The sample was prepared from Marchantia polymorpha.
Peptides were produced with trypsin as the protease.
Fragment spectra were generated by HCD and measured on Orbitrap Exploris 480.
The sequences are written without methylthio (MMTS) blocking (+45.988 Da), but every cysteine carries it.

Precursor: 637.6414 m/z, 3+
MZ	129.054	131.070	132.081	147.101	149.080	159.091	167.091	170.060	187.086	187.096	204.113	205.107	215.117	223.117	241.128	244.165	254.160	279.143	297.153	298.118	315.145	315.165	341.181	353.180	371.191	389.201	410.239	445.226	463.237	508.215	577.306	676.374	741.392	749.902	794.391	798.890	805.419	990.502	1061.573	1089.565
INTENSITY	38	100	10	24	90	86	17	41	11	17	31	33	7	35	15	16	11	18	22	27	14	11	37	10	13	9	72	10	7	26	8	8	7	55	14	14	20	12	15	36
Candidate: WQPRPEPVENAVPS(ph)PK
Confidence: 0.85
Lower-ranked matches: another sequence or form - 0.15
Modified residues: phosphorylation on S14; Monoisotopic mass: 1909.9088 Da; Error: -3.3 ppm; Cleavages seen: 4 of 15; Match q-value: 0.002; Stretches of unproven order: W1-Q2, P3-E6, P7-V12, P13-S14, P15-K16
Assignments:
y2 +PK 244.17
y4 +PS(ph) 508.22
y14^2+ 798.89
b2 +WQ 315.15
b6 794.39
y4-98 410.24
y14-98^2+ 749.90
b2-17 298.12
int(PRPEP) 577.31
int(PRPEPV) 676.37
imm(W) 159.09